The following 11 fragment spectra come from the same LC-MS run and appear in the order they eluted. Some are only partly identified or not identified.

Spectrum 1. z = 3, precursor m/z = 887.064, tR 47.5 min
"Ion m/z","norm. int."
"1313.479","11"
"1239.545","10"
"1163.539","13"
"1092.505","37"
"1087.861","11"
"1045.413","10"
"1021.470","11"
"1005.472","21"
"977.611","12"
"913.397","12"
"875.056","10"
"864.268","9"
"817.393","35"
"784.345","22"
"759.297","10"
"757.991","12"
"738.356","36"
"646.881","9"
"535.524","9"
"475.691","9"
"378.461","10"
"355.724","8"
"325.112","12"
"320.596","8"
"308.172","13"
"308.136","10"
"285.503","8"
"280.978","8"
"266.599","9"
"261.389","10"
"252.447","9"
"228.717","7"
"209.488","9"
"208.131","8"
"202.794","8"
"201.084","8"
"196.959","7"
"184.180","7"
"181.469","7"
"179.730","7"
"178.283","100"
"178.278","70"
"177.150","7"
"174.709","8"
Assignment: HGLPGEFPADAM(+15.99)EQASSTPDTIDEK (0.90)
Protein match: Ribonuclease R (rnr, O32231) | Position in protein: 219-243
Annotation:
- 817.39: y(7)
- 1005.47: y(9)
- 1163.54: y(11)
- 308.17: b(3)
- 738.36: b(7)
- 1021.47: b(10)
- 1092.51: b(11)
- 1239.55: b(12)
- 784.35: b(15)²⁺

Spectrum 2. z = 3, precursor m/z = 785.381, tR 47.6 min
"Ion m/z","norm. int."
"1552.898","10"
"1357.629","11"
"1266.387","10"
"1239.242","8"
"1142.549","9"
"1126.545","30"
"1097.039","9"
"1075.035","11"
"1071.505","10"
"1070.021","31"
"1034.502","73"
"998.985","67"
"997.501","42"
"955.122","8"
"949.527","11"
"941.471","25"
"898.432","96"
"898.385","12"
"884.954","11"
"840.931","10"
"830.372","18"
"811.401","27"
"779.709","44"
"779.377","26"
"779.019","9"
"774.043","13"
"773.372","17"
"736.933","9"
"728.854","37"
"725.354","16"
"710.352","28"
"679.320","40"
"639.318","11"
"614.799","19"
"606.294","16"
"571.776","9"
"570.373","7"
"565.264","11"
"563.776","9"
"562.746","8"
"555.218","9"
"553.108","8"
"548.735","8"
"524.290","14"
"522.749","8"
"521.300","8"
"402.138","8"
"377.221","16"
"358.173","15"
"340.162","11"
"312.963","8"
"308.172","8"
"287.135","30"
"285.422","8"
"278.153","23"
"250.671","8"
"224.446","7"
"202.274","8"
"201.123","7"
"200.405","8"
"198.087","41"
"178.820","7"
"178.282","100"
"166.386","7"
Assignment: GSAAADNSRPTTVEVSTADFVMK (0.99)
Protein match: Uncharacterized oxidoreductase YrbE (yrbE, O05389) | Position in protein: 250-272
Annotation:
- 278.15: y(2)
- 377.22: y(3)
- 524.29: y(4)
- 639.32: y(5)
- 710.35: y(6)
- 811.40: y(7)
- 898.43: y(8)
- 997.50: y(9)
- 1126.55: y(10)
- 563.78: y(10)²⁺
- 840.93: y(15)²⁺
- 941.47: y(17)²⁺
- 998.99: y(18)²⁺
- 1034.50: y(19)²⁺
- 1070.02: y(20)²⁺
- 287.14: b(4)
- 358.17: b(5)
- 830.37: b(9)
- 565.26: b(12)²⁺
- 614.80: b(13)²⁺
- 1357.63: b(14)
- 679.32: b(14)²⁺
- 728.85: b(15)²⁺
- 198.09: b(3)-H2O
- 340.16: b(5)-H2O
- 779.38: prec-H2O³⁺
- 779.71: prec-NH3³⁺
- 201.12: int(TV)

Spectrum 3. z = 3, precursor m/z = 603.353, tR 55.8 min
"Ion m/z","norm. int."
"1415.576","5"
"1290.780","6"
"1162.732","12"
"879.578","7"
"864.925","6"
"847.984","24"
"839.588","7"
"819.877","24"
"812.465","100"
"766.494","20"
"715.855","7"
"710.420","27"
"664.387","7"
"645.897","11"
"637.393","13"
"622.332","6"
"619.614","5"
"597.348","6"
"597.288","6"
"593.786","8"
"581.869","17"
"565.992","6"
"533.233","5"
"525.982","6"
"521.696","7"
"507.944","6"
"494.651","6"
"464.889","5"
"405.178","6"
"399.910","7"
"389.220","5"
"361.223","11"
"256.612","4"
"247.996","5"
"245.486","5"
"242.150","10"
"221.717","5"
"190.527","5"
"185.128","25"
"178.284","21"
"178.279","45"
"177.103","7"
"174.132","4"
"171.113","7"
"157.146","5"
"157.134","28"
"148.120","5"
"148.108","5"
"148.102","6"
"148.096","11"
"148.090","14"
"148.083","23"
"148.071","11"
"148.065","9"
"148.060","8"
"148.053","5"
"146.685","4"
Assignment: LAGFEQPSVLPGRLPVK (0.99)
Protein match: Surfactin synthase subunit 2 (srfAB, Q04747) | Position in protein: 203-219
Annotation:
- 766.49: y(7)
- 879.58: y(8)
- 1162.73: y(11)
- 581.87: y(11)²⁺
- 1290.78: y(12)
- 645.90: y(12)²⁺
- 710.42: y(13)²⁺
- 812.47: y(15)²⁺
- 847.98: y(16)²⁺
- 185.13: b(2)
- 242.15: b(3)
- 389.22: b(4)
- 157.13: a(2)
- 361.22: a(4)
- 597.35: prec-H2O³⁺
- 405.18: int(FEQ)

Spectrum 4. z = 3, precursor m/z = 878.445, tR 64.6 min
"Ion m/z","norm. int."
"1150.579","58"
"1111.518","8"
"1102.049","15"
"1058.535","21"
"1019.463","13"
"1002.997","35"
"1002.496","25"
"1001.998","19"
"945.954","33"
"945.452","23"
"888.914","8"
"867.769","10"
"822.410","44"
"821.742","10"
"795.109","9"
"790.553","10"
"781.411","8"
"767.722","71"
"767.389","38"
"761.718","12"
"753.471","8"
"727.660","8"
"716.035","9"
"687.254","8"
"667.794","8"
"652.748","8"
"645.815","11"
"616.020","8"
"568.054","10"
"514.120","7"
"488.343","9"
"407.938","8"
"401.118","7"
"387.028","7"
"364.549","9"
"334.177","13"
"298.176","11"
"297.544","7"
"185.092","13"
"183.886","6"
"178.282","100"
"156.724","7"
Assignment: LGYPSILINNAAHSASDNYVSLDAK (0.90)
Protein match: Uncharacterized oxidoreductase YjdA (yjdA, O31642) | Position in protein: 85-109
Annotation:
- 1111.52: y(10)
- 888.91: y(17)²⁺
- 945.45: y(18)²⁺
- 1002.00: y(19)²⁺
- 1058.54: y(20)²⁺
- 1102.05: y(21)²⁺
- 1150.58: y(22)²⁺
- 767.39: y(22)³⁺
- 821.74: y(23)³⁺
- 334.18: b(3)
- 298.18: int(PSI)
- 767.72: y(22)³⁺ isotope
- 945.95: y(18)²⁺ isotope
- 1002.50: y(19)²⁺ isotope
- 1003.00: y(19)²⁺ 2nd isotope

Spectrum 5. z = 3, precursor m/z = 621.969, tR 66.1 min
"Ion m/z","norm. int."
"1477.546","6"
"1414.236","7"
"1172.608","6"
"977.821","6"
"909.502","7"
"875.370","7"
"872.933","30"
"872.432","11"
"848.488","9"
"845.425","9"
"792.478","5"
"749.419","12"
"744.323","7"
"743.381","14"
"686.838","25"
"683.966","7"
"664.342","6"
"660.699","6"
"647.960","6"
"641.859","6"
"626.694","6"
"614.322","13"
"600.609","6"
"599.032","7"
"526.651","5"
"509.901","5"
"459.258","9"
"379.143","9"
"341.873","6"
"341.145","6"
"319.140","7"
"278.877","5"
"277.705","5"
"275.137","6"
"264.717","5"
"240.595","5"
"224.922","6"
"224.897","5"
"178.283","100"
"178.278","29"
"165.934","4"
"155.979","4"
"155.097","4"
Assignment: C[+71.0371]GFLGMLHM[+15.9949]EIIQER (0.40); or C[+71.0371]GFLGM[+15.9949]LHMEIIQER (0.20)
Annotation (best match):
- 686.84: y(11)²⁺
- 743.38: y(12)²⁺
- 845.43: y(14)²⁺
- 379.14: b(3)

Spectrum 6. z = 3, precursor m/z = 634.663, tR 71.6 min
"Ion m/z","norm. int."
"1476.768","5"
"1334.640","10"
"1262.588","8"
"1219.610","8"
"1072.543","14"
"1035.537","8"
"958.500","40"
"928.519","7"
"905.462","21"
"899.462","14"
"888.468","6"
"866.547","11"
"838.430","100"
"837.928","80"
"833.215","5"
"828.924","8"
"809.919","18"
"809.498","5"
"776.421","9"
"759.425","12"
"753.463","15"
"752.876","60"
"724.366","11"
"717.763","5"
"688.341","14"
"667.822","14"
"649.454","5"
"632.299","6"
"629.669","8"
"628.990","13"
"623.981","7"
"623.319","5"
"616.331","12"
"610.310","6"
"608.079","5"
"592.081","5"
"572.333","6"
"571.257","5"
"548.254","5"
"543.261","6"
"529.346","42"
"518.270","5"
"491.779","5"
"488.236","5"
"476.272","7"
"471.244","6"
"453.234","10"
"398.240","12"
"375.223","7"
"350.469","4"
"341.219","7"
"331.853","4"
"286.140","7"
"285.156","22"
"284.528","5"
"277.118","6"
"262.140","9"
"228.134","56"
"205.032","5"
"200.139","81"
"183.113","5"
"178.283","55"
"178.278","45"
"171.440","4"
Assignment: NLGLGLDFNPTLFSHEK (0.99)
Protein match: L-rhamnose isomerase (rhaA, O05264) | Position in protein: 123-139
Annotation:
- 958.50: y(8)
- 1072.54: y(9)
- 1219.61: y(10)
- 610.31: y(10)²⁺
- 1334.64: y(11)
- 667.82: y(11)²⁺
- 724.37: y(12)²⁺
- 752.88: y(13)²⁺
- 837.93: y(15)²⁺
- 228.13: b(2)
- 285.16: b(3)
- 398.24: b(4)
- 471.24: y(8)-NH3²⁺
- 828.92: y(15)-H2O²⁺
- 200.14: a(2)
- 628.99: prec-NH3³⁺
- 286.14: int(GLD)
- 341.22: int(LGLG)
- 838.43: y(15)²⁺ isotope

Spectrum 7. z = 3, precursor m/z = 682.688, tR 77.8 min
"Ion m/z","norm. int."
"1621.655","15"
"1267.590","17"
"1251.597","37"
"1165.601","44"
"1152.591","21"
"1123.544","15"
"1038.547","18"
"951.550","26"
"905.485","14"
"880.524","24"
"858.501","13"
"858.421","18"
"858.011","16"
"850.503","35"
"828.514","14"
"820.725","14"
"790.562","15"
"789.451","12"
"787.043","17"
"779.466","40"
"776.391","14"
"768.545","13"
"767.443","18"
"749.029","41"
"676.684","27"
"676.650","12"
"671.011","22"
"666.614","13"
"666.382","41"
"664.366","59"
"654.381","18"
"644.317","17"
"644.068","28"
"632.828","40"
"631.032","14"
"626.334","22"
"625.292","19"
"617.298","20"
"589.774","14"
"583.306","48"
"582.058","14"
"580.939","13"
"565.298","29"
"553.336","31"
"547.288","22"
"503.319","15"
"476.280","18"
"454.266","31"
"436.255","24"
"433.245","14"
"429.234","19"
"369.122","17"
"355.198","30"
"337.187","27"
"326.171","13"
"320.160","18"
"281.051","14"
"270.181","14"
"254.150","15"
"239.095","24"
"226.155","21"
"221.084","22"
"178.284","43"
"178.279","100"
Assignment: YGVLGVEM(+15.99)ETTALYTLAAK (0.90)
Protein match: Purine nucleoside phosphorylase DeoD-type (deoD, O34925) | Position in protein: 172-190
Annotation:
- 503.32: y(5)
- 666.38: y(6)
- 779.47: y(7)
- 850.50: y(8)
- 951.55: y(9)
- 476.28: y(9)²⁺
- 320.16: b(3)
- 433.25: b(4)
- 1267.59: b(12)
- 676.68: prec-H2O³⁺

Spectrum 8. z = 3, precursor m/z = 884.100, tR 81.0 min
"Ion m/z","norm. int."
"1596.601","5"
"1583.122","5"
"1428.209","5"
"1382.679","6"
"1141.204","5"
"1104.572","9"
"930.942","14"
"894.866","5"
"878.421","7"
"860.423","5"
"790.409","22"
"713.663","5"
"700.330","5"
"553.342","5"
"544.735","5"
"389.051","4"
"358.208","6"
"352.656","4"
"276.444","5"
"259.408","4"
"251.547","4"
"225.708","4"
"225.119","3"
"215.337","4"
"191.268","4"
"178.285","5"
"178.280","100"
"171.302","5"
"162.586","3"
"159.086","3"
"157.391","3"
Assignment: RC[+71.0371]FVNFTESLMFSNLPTSFNPK (0.60)
Annotation:
- 358.21: y(3)
- 790.41: y(7)
- 1104.57: y(10)
- 1382.68: y(12)
- 700.33: b(11)²⁺
- 930.94: b(15)²⁺
- 878.42: prec-NH3³⁺

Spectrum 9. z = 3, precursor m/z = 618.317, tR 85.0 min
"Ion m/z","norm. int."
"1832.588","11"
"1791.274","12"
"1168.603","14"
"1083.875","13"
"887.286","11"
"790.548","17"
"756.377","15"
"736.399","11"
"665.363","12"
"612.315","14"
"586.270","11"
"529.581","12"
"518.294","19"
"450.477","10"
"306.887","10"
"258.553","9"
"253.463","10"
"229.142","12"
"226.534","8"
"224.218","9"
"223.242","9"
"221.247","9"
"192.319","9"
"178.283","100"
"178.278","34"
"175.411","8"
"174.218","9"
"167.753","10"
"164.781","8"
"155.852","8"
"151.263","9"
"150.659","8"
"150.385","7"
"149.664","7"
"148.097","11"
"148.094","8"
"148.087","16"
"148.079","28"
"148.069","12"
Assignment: ELVDEVATLM(+15.99)AFEITR (0.90)
Protein match: Uracil phosphoribosyltransferase (upp, P39149) | Position in protein: 31-46
Annotation:
- 518.29: y(4)
- 665.36: y(5)
- 736.40: y(6)
- 1168.60: y(10)
- 586.27: b(5)
- 756.38: b(7)
- 612.32: prec-H2O³⁺

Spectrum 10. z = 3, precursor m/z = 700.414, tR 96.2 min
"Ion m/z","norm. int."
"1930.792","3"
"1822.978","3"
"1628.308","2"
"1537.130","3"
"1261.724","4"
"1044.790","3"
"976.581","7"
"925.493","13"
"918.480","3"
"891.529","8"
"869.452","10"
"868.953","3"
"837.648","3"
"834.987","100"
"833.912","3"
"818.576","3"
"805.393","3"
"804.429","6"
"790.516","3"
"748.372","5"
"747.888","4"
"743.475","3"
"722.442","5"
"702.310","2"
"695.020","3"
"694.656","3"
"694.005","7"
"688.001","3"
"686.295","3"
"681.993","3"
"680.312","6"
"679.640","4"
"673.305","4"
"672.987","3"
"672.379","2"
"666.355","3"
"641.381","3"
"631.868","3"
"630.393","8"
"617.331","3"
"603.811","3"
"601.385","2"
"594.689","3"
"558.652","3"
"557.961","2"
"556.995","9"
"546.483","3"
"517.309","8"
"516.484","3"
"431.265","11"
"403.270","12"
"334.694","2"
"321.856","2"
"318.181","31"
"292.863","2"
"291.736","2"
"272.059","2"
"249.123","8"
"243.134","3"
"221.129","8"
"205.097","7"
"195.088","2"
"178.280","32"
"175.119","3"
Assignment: FGLIPEFIGRLPVIASLEK (0.90)
Protein match: ATP-dependent Clp protease ATP-binding subunit ClpX (clpX, P50866) | Position in protein: 292-310
Annotation:
- 834.99: y(15)²⁺
- 891.53: y(16)²⁺
- 594.69: y(16)³⁺
- 976.58: y(18)²⁺
- 205.10: b(2)
- 318.18: b(3)
- 431.27: b(4)
- 804.43: b(7)
- 403.27: a(4)

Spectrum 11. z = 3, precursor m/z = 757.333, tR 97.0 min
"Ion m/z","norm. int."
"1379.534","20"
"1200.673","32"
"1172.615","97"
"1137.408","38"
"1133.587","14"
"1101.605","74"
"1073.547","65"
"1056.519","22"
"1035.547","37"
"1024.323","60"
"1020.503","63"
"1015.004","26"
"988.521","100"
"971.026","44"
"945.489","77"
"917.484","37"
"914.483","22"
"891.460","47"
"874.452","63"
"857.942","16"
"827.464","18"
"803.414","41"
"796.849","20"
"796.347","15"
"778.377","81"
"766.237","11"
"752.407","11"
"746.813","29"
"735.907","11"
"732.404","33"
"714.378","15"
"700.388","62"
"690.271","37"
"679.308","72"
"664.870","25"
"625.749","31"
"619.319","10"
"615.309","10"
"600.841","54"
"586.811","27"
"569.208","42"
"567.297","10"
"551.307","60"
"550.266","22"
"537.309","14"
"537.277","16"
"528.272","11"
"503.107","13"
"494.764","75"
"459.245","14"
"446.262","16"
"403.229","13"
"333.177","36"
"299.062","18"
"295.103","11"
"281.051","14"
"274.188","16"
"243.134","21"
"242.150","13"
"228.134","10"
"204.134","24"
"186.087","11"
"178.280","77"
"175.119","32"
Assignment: C[+71.0371]DM[+15.9949]VDDEELLELVEM[+15.9949]EVR (0.90)
Protein match: Elongation factor Tu (tuf, P33166) | Position in protein: 139-156
Annotation:
- 175.12: y(1)
- 274.19: y(2)
- 403.23: y(3)
- 550.27: y(4)
- 679.31: y(5)
- 778.38: y(6)
- 891.46: y(7)
- 1020.50: y(8)
- 1133.59: y(9)
- 567.30: y(9)²⁺
- 766.24: b(6)
- 1024.32: b(8)
- 1137.41: b(9)
- 1379.53: b(11)
- 615.31: y(5)-CH4SO
- 714.38: y(6)-CH4SO
- 827.46: y(7)-CH4SO

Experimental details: The sample originates from Bacillus subtilis subsp. subtilis str. 168. Cells crosslinked in suspension with DSSO, lysed; soluble proteome fractionated by protein SEC into pools; tryptic digestion; crosslinked peptides enriched by SCX and separated by peptide SEC; Orbitrap Fusion Lumos or Q Exactive HF LC-MS/MS. Recorded for this sample: strain: 168; material: cells, soluble proteome; treatment: in-cell crosslinking with DSSO; extract: crosslinked peptides enriched by cation exchange and size exclusion chromatography. Proteins were subjected to digestion with trypsin. Instrument used: Orbitrap Fusion Lumos.